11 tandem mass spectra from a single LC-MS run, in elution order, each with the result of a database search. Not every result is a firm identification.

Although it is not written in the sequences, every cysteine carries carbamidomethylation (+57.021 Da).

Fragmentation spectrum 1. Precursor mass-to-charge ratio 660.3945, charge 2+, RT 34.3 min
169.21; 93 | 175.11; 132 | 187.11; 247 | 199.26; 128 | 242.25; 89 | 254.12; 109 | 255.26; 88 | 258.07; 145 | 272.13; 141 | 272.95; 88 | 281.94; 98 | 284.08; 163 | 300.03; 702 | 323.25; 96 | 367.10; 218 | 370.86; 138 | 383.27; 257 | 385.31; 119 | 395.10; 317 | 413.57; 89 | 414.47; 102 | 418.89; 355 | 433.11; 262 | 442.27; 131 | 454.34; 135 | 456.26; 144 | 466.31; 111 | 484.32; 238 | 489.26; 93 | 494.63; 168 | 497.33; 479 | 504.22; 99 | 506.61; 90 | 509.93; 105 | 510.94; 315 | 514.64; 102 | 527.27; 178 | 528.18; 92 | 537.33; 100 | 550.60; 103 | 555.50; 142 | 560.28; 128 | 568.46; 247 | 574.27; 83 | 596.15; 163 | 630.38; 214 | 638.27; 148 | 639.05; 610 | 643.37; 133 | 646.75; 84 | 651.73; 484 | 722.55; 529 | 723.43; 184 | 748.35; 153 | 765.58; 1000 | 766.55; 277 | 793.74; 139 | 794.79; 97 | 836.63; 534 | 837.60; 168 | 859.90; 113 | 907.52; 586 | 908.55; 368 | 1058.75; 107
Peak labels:
765.58 y6
300.03 b3
907.52 y8
836.63 y7
651.73 precursor-H2O++
497.33 y4
908.55 y8 iso1
418.89 y7++
510.94 y9++
766.55 y6 iso1
383.27 y3-NH3 or y6++
187.11 b2
484.32 b5
837.60 y7 iso1
596.15 y11++
456.26 a5
555.50 b6
272.13 y2 or a3
454.34 y8++
175.11 y1
385.31 a4
466.31 b5-H2O
254.12 y2-H2O
537.33 b6-H2O
169.21 b2-H2O
Potential peptides:
1) EGLIAAPK(carb)PKPR, very likely

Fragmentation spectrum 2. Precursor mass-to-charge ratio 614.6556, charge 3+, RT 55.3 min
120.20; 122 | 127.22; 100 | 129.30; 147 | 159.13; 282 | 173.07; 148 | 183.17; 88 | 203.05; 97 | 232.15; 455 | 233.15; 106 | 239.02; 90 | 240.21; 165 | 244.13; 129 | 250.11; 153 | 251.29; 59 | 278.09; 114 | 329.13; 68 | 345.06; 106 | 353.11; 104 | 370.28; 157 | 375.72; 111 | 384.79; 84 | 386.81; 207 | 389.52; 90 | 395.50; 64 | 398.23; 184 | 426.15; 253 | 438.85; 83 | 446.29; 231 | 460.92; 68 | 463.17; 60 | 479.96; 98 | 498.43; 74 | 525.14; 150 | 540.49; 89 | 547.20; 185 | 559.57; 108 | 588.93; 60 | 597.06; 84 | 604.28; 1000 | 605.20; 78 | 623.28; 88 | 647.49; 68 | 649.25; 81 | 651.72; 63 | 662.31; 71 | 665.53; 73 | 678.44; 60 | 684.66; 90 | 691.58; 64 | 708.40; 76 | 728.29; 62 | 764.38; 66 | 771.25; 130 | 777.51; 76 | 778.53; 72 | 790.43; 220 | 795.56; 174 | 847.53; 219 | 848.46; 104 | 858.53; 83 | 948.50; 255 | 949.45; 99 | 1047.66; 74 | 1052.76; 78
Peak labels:
604.28 y6
232.15 y2
159.13 immonium W
948.50 y9
446.29 y4
790.43 y7
847.53 y8
547.20 y5
398.23 b8++
795.56 b8
240.21 b2-NH3
370.28 b3
129.30 b2++
848.46 y8 iso1
949.45 y9 iso1
438.85 b9-H2O++
1052.76 b11
605.20 y6 iso1
777.51 b8-H2O
1047.66 y10
498.43 b10++
329.13 y3-H2O
678.44 b7-H2O
Potential peptides:
1) QKIPGDGVVTGWGTVN(deam)GR, near certain

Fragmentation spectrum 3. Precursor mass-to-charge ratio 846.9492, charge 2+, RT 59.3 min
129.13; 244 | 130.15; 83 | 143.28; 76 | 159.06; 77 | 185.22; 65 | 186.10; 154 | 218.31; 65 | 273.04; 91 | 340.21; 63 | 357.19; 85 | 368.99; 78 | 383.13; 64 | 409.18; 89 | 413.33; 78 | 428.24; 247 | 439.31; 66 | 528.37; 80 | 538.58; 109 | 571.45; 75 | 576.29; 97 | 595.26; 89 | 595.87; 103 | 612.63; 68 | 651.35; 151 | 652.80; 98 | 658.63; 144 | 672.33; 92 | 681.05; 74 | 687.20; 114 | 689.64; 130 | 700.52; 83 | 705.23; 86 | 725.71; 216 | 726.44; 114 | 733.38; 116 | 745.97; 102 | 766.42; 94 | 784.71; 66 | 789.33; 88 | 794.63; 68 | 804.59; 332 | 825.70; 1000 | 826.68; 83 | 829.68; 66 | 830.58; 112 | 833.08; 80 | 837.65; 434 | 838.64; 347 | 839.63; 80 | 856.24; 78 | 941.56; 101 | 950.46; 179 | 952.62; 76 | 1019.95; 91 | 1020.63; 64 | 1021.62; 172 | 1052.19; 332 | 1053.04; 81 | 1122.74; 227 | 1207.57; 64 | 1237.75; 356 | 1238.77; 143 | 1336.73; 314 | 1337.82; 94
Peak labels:
837.65 y7
1237.75 y11
1336.73 y12
428.24 a4
1122.74 y10
950.46 y8
1021.62 y9
186.10 b2
651.35 y5
1238.77 y11 iso1
726.44 b7-NH3
538.58 y4
1337.82 y12 iso1
766.42 y6
672.33 b6
409.18 y3
357.19 b3
571.45 b5
439.31 b4-NH3
340.21 b3-NH3
Potential peptides:
1) GKK(carb)VDTALADLEFSR, likely
2) (carb)-GKKVDTALADLEFSR, long shot
3) GK(carb)KVDTALADLEFSR, long shot
The site of the modification is ambiguous.

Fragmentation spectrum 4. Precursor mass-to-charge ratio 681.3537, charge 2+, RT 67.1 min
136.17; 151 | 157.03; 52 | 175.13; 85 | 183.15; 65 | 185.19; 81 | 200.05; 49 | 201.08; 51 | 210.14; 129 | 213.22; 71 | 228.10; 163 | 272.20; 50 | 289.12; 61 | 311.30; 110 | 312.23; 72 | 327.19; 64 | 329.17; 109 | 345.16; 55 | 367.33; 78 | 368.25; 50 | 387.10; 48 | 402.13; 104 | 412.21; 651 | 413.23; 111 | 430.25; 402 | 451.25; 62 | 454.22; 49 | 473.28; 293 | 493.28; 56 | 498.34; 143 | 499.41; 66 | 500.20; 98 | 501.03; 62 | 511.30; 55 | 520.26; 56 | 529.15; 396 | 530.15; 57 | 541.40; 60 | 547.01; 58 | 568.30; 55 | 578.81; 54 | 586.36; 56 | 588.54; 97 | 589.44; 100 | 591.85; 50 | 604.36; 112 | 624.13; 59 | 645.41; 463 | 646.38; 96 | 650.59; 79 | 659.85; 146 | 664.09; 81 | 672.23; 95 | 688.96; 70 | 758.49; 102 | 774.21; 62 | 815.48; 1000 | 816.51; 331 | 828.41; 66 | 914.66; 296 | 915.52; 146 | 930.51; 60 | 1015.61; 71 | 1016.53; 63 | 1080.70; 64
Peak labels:
815.48 y8
645.41 y6
430.25 b4-H2O
816.51 y8 iso1
914.66 y9
473.28 y4
228.10 b2-H2O
915.52 y9 iso1
604.36 b6
329.17 b3-H2O
758.49 y7
588.54 y5
646.38 y6 iso1
672.23 precursor-H2O++
175.13 y1
1015.61 y10
289.12 y2
586.36 b6-H2O
272.20 y2-NH3
Potential peptides:
1) (carb)-TTTTVGLGDALNR, very likely

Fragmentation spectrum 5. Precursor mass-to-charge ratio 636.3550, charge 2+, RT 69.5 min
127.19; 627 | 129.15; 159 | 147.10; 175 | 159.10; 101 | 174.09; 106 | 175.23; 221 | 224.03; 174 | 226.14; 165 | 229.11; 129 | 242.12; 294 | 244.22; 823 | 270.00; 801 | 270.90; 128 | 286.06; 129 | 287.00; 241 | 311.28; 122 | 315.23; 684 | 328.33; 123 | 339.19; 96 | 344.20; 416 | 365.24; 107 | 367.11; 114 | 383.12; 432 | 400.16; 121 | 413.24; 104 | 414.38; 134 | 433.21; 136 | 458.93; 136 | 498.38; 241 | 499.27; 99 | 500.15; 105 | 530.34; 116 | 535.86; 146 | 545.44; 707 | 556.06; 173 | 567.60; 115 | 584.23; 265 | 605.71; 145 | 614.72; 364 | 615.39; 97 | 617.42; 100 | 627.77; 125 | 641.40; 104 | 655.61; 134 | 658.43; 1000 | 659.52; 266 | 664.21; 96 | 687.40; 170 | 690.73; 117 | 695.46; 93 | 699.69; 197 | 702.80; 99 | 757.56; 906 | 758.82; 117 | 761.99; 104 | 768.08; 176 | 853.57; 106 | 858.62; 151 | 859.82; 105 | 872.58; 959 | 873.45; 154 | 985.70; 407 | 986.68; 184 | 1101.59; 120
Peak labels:
658.43 y6
872.58 y8
757.56 y7
244.22 y2
545.44 y5
315.23 y3
985.70 y9
659.52 y6 iso1
498.38 b4-NH3
986.68 y9 iso1
147.10 y1
226.14 y2-H2O
129.15 y1-H2O
873.45 y8 iso1
858.62 b7
414.38 y4
400.16 b3
859.82 b7 iso1
641.40 y6-NH3
499.27 b4-NH3 iso1
Potential peptides:
1) K(carb)DLDVLMVAPK, very likely
2) (carb)-KDLDVLMVAPK, long shot
The site of the modification is ambiguous.

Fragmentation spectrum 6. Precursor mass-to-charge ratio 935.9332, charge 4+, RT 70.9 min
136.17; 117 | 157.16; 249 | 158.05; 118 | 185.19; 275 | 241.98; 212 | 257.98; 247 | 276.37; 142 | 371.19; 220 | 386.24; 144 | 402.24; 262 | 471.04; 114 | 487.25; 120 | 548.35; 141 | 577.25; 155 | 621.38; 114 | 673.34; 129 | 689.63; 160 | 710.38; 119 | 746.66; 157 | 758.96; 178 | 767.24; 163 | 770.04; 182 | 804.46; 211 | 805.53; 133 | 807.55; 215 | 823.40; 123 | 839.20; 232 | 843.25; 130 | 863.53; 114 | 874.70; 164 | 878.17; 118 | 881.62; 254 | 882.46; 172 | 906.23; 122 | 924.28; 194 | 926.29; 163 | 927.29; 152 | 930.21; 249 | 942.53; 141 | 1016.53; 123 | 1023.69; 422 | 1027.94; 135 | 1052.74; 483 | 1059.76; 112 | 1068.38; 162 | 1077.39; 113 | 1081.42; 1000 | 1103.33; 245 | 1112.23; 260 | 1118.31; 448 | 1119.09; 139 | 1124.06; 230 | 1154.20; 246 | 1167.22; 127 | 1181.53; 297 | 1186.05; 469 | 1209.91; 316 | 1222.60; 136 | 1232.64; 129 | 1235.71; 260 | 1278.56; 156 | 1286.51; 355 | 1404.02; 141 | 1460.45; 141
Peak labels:
1081.42 y27+++ or b10-NH3
1186.05 y30+++
1118.31 b29+++
1286.51 y21++
1209.91 y31+++
185.19 b2
1235.71 y20++
881.62 y7
157.16 a2
1154.20 y19++
1124.06 y28+++
371.19 b4
770.04 y19+++
882.46 y7 iso1
1068.38 y17++
673.34 b7
1167.22 y29+++
136.17 immonium Y
863.53 y7-H2O
Potential peptides:
1) IAGEQSSFDYATYTACEPCKDHPETPPLWQIK isolated at M+1, very likely

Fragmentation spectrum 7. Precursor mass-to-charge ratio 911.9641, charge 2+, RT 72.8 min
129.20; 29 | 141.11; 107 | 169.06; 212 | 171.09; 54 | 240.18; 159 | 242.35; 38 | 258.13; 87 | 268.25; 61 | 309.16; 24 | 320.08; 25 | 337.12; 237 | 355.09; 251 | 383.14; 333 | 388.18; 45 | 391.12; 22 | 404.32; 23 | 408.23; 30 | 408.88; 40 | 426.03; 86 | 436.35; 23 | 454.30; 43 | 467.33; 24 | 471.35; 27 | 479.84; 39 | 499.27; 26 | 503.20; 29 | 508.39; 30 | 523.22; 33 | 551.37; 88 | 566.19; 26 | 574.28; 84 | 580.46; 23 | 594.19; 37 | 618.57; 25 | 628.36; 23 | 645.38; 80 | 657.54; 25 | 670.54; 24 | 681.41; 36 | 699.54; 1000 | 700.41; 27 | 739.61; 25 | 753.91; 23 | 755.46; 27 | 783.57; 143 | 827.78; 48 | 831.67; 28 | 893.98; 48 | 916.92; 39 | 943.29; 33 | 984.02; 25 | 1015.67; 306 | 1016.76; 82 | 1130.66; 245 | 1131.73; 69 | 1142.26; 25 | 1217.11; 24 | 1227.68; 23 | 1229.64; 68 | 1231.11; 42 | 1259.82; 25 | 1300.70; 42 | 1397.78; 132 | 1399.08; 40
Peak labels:
699.54 y14++
1015.67 y10
355.09 b4
1130.66 y11
337.12 b4-H2O
240.18 b3-H2O
783.57 y16++
1397.78 y14
258.13 b3
426.03 b5
574.28 y5
1016.76 y10 iso1
645.38 y6
1131.73 y11 iso1
1229.64 y12
171.09 b2
388.18 y3
1300.70 y13
242.35 y2-H2O
594.19 b7
523.22 b6
508.39 y10++
408.23 b5-H2O
129.20 y1-H2O
503.20 y4
831.67 y8
628.36 y6-NH3
Potential peptides:
1) (fo)-AASPAPAVDPSSVAADQLK, very likely

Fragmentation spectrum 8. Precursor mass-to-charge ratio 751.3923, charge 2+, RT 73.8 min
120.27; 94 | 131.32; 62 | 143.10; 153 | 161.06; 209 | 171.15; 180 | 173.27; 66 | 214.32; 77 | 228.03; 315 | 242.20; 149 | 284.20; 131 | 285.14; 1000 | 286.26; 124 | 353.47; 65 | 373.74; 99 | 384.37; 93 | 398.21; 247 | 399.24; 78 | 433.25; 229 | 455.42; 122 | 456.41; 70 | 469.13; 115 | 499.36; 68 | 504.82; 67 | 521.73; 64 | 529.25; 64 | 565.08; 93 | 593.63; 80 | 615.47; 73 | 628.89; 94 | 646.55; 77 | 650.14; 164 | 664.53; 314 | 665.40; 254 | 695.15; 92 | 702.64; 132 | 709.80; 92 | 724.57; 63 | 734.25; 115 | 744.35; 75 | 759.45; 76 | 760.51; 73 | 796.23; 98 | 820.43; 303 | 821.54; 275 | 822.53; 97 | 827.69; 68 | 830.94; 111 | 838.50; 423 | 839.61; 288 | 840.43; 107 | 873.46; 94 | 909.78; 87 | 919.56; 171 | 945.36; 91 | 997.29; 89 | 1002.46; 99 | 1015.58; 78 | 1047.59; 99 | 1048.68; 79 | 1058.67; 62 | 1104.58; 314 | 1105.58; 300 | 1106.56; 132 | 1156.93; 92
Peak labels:
285.14 b3
838.50 b8
228.03 b2
664.53 y7
1104.58 y11
820.43 y8
839.61 b8 iso1
398.21 b4
161.06 y2
919.56 y9
143.10 y2-H2O
455.42 b5
1047.59 y10
1048.68 y10 iso1
399.24 b4 iso1
214.32 y3-H2O
Potential peptides:
1) (carb)-AIGLGQVRPGYDAAA, very likely

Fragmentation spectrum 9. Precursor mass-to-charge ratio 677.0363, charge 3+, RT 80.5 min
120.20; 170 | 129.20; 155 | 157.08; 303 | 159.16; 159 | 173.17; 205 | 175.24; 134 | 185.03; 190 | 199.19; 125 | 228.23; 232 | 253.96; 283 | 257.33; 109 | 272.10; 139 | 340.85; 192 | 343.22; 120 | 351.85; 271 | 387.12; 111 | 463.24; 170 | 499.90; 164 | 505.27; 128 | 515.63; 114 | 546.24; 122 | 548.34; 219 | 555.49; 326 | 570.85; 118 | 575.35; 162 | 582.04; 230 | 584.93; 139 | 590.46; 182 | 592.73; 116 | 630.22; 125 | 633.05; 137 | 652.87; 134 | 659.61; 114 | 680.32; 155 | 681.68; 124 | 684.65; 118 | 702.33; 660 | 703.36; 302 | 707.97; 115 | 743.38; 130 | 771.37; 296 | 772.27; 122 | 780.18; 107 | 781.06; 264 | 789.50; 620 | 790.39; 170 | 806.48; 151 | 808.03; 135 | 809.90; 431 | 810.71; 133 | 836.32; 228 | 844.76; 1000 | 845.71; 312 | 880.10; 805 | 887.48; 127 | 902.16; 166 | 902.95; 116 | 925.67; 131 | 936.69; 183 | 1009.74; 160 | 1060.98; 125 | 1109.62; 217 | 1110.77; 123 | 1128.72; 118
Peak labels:
844.76 y15++
702.33 y6
789.50 y7
809.90 y14++
555.49 b10-H2O++
157.08 y1-H2O
703.36 y6 iso1
771.37 y7-H2O
351.85 y6++
228.23 b2
1109.62 b10-H2O
790.39 y7 iso1
463.24 b8++
680.32 b6-NH3
175.24 y1
925.67 b8
1110.77 b10-H2O iso1
772.27 y7-H2O iso1
Potential peptides:
1) (carb)-ALLAERDITTLSPTTVER, long shot

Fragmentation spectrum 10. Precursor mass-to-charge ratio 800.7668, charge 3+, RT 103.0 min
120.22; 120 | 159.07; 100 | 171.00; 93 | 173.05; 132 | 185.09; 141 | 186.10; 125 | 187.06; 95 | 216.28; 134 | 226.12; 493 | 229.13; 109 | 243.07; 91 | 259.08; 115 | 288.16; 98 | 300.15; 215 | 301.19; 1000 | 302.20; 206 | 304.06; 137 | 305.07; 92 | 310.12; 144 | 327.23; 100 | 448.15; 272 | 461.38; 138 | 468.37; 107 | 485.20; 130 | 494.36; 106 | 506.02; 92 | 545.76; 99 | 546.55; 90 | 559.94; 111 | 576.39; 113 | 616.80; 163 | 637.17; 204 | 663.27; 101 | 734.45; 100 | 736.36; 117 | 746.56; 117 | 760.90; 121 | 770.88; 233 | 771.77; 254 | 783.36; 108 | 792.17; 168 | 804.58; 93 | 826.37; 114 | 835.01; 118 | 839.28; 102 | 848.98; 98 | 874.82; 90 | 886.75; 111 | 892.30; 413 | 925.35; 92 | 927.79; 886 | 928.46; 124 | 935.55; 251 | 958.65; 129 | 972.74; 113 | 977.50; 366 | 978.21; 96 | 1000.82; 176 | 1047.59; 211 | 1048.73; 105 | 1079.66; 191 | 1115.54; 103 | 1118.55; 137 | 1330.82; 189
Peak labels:
301.19 b3
927.79 y18++
226.12 b2-H2O
892.30 y17++
977.50 y19++
448.15 b4
770.88 y15++
1047.59 y10
1330.82 y13
616.80 y12++
461.38 y4
1118.55 y11
120.22 immonium F
835.01 y16++
746.56 b15-H2O++
576.39 y5
559.94 y11++
1048.73 y10 iso1
663.27 y6
Potential peptides:
1) (carb)-TVGFVANQPLVLAGVLDSDASRK, very likely

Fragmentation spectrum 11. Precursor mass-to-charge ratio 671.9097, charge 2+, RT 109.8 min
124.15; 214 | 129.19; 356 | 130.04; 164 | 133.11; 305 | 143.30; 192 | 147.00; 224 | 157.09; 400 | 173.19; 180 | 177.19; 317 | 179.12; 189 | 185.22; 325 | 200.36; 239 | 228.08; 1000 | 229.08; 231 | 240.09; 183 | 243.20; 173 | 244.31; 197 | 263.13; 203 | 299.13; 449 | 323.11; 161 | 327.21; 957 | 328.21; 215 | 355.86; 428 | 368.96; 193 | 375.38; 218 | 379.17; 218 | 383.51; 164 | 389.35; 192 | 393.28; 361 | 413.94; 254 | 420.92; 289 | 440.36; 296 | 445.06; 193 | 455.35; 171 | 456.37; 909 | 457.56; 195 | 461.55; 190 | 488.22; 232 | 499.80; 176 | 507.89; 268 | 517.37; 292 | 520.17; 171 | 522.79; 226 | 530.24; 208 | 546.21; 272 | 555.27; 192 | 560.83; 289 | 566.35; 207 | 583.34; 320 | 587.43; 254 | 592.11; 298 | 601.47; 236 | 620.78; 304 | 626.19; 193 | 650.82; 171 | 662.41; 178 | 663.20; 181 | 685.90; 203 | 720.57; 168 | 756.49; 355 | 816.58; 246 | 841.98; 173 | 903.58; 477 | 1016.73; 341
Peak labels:
228.08 b2
327.21 b3
456.37 y4
903.58 y8
299.13 a3
157.09 b1
129.19 a1
756.49 y7
1016.73 y9
440.36 b4
587.43 b5
566.35 y5-H2O
457.56 y4 iso1
663.20 precursor-H2O++
Potential peptides:
1) (carb)-LAVIFATQPLVK, very likely

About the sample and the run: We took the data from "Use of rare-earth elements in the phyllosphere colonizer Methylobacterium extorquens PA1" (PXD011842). Sample origin: Methylorubrum extorquens PA1. Proteins were proteolysed with trypsin. Fragmentation was carried out by HCD, with Orbitrap Fusion as the instrument. The fragment scans are low resolution (about ±0.5 m/z).